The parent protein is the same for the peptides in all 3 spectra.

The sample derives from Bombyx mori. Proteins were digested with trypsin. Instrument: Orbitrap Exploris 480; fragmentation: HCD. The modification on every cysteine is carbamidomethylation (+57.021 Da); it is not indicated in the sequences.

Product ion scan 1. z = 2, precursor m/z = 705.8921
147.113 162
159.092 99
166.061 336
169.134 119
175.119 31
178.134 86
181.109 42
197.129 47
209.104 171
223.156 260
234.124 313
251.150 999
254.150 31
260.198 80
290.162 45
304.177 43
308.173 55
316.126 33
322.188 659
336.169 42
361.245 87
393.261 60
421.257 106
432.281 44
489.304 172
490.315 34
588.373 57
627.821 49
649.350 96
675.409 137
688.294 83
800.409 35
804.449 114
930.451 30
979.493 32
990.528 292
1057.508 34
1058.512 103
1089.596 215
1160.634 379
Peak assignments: 147.11 is y1; 159.09 is immonium W; 181.11 is int(HA-CO); 209.10 is int(HA); 223.16 is a2; 251.15 is b2; 260.20 is y2; 304.18 is b3-H2O; 308.17 is int(HAV); 322.19 is b3; 361.25 is y3; 393.26 is a4; 421.26 is b4; 432.28 is y4; 489.30 is y5; 588.37 is y6; 649.35 is y12++; 675.41 is y7; 804.45 is y8; 979.49 is b9; 990.53 is y9; 1089.60 is y10; 1160.63 is y11
Sequence: LHAVWESVGATLK, 0.99

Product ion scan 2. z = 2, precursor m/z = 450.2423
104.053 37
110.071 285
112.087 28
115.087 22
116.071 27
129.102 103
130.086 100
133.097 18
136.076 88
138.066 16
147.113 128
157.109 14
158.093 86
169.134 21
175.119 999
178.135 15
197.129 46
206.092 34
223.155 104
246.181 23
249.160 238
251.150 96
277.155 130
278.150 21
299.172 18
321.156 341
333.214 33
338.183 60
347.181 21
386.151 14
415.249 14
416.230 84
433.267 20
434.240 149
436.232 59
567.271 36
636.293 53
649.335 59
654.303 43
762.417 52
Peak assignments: 104.05 is immonium M; 110.07 is immonium H; 129.10 is y1-H2O; 130.09 is y1-NH3; 147.11 is y1; 223.16 is a2; 246.18 is y2; 251.15 is b2; 299.17 is int(LNA); 333.21 is y3; 347.18 is b3-H2O; 436.23 is b4; 567.27 is b5; 636.29 is b6-H2O; 649.34 is y6; 654.30 is b6; 762.42 is y7
Sequence: HLNAMSVK, 0.99

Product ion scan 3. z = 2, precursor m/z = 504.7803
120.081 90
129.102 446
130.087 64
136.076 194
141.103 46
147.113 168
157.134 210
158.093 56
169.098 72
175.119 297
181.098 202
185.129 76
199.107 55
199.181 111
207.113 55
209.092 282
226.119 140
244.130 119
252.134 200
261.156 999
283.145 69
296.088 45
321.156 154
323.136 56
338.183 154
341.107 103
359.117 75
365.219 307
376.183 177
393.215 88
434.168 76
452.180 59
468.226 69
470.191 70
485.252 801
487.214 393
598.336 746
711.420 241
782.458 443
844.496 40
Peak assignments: 120.08 is immonium F; 136.08 is immonium Y; 141.10 is int(PA-CO); 157.13 is int(AL-CO); 158.09 is y1-NH3; 169.10 is int(PA); 175.12 is y1; 185.13 is int(AL); 199.11 is a2; 209.09 is b2-H2O; 321.16 is y2-NH3; 338.18 is y2; 393.22 is b4-H2O; 468.23 is y3-NH3; 485.25 is y3; 598.34 is y4; 711.42 is y5; 782.46 is y6
Sequence: EPALIFYR, 0.99

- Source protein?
  RNase H type-1 domain-containing protein (A0A8R2QTS7).

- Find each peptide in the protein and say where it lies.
  HLNAMSVK (525-532), EPALIFYR (547-554), LHAVWESVGATLK (620-632).

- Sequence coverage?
  4%, that is 29 of 771 residues.